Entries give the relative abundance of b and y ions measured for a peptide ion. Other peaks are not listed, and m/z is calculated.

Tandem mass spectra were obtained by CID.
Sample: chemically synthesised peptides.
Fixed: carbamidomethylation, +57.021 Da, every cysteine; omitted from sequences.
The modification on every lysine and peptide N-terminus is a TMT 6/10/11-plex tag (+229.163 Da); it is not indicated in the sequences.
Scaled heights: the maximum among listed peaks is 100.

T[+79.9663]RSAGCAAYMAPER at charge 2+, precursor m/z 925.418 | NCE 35
304.162		2 = y2
401.214		24 = y3
411.184		6 = b1
454.718		4 = y8^2
472.251		18 = y4
507.225		2 = b7^2
542.744		2 = b8^2
563.244		2 = y10^2
567.285		9 = b2
598.763		4 = y11^2
603.292		18 = y5
624.276		4 = b9^2
642.279		2 = y12^2
654.317		2 = b3
689.796		8 = b10^2
720.330		100 = y13^2
725.354		18 = b4
766.355		25 = y6
773.841		3 = b12^2
782.376		9 = b5
837.392		31 = y7
838.362		16 = b13^2
908.429		48 = y8
1013.444		4 = b7
1068.460		12 = y9
1084.481		10 = b8
1125.482		28 = y10
1196.519		24 = y11
1247.544		13 = b9
1283.551		40 = y12
1378.585		14 = b10
1439.652		10 = y13
1449.622		22 = b11
1675.717		23 = b13

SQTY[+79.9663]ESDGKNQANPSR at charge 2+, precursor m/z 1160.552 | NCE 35
359.204		3 = y3
445.261		2 = b2
473.247		5 = y4
544.284		2 = y5
546.308		1 = b3
701.865		1 = y11^2
786.385		4 = y7
789.338		2 = b4
887.902		3 = y13^2
888.914		2 = b11^2
918.381		8 = b5
924.432		2 = b12^2
981.454		3 = b13^2
1002.455		2 = y15^2
1005.413		2 = b6
1029.980		4 = b14^2
1073.496		2 = b15^2
1120.440		100 = b7
1143.643		18 = y8
1200.665		79 = y9
1315.692		3 = y10
1402.724		9 = y11
1531.766		2 = y12
1534.719		3 = b9
1648.762		1 = b10
1847.858		1 = b12
1961.901		1 = b13

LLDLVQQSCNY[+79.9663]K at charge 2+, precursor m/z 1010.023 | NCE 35
343.254		14 = b1
376.276		18 = y1
456.338		15 = b2
571.365		100 = b3
618.768		1 = y7^2
619.305		8 = y2
668.302		2 = y8^2
684.449		46 = b4
724.844		1 = y9^2
733.348		11 = y3
782.357		5 = y10^2
783.518		57 = b5
893.379		8 = y4
911.576		42 = b6
980.411		47 = y5
1039.635		31 = b7
1108.470		5 = y6
1126.667		11 = b8
1236.528		1 = y7
1286.698		4 = b9
1335.597		22 = y8
1400.740		5 = b10
1448.681		57 = y9
1563.708		17 = y10
1643.770		10 = b11
1676.792		7 = y11

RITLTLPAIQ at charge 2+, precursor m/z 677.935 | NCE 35
260.160		6 = y2
386.271		1 = b1
407.771		2 = b5^2
428.250		19 = y4
464.313		9 = b6^2
499.355		1 = b2
512.839		13 = b7^2
541.334		4 = y5
548.358		93 = b8^2
600.403		1 = b3
604.900		100 = b9^2
713.487		2 = b4
814.535		5 = b5
927.619		48 = b6
1095.709		18 = b8
1208.793		14 = b9

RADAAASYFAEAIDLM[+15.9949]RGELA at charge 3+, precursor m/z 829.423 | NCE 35
286.671		3 = b3^2
436.743		3 = b7^2
517.271		3 = y9^2
518.275		11 = b8^2
545.304		6 = y5
572.335		3 = b3
591.809		24 = b9^2
627.327		33 = b10^2
643.372		3 = b4
692.340		74 = y6
714.410		6 = b5
726.364		2 = y13^2
727.367		100 = b12^2
783.909		56 = b13^2
785.447		26 = b6
805.424		21 = y7
807.895		73 = y14^2
841.423		33 = b14^2
872.479		5 = b7
886.930		2 = y16^2
897.965		18 = b15^2
920.451		32 = y8
922.448		5 = y17^2
971.483		14 = b16^2
1015.480		5 = y19^2
1033.535		20 = y9
1035.542		9 = b8
1049.533		14 = b17^2
1050.999		3 = y20^2
1078.044		9 = b18^2
1104.572		12 = y10
1142.565		91 = b19^2
1182.610		3 = b9
1199.107		2 = b20^2
1233.614		6 = y11
1253.648		3 = b10
1304.651		5 = y12
1382.690		2 = b11
1451.720		2 = y13
1453.727		3 = b12

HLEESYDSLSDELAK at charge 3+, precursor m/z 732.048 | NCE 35
376.276		65 = y1
446.253		6 = y6^2
447.313		96 = y2
546.311		2 = y8^2
552.264		7 = b7^2
560.397		32 = y3
595.780		18 = b8^2
603.824		2 = y9^2
609.356		1 = b3
652.322		9 = b9^2
685.356		1 = y10^2
689.440		12 = y4
695.838		15 = b10^2
738.398		1 = b4
753.352		18 = b11^2
793.393		1 = y12^2
804.466		13 = y5
817.873		74 = b12^2
825.430		1 = b5
874.415		100 = b13^2
891.498		20 = y6
909.933		78 = b14^2
988.494		3 = b6
1004.583		2 = y7
1091.615		1 = y8
1103.521		4 = b7
1190.553		2 = b8
1303.637		3 = b9